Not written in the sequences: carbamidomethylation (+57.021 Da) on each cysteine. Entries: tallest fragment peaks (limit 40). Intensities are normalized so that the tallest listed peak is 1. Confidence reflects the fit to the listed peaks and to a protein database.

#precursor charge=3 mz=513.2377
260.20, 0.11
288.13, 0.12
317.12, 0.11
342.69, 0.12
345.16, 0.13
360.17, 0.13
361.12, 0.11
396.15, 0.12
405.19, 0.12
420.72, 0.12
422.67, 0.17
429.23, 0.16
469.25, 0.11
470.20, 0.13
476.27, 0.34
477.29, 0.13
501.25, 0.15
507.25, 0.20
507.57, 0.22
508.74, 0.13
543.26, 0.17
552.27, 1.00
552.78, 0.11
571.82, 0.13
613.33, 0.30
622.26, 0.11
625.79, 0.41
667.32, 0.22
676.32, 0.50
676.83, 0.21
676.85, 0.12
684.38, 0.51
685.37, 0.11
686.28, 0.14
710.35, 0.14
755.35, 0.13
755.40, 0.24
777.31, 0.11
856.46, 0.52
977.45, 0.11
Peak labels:
260.20 y2
342.69 y6^2
476.27 y4
507.57 precursor-NH3^3
508.74 y9^2
543.26 y10-H2O^2
552.27 y10^2
613.33 y5
625.79 y11^2
667.32 y12-H2O^2
676.32 y12^2
684.38 y6
755.40 y7
856.46 y8
Putative peptide: GETFSCTAAHSELK - confident, 99%
Elemental formula: C64H100N18O24S | Theoretical neutral mass: 1536.6879 Da | Precursor mass error: +2.2 ppm | Cleavages seen: 10 of 13 | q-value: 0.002

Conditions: Organisms in this study: Homo sapiens and Sus scrofa domesticus. Cleavage enzyme: trypsin. Note that the instrument was Bruker Daltonics timsTOF series.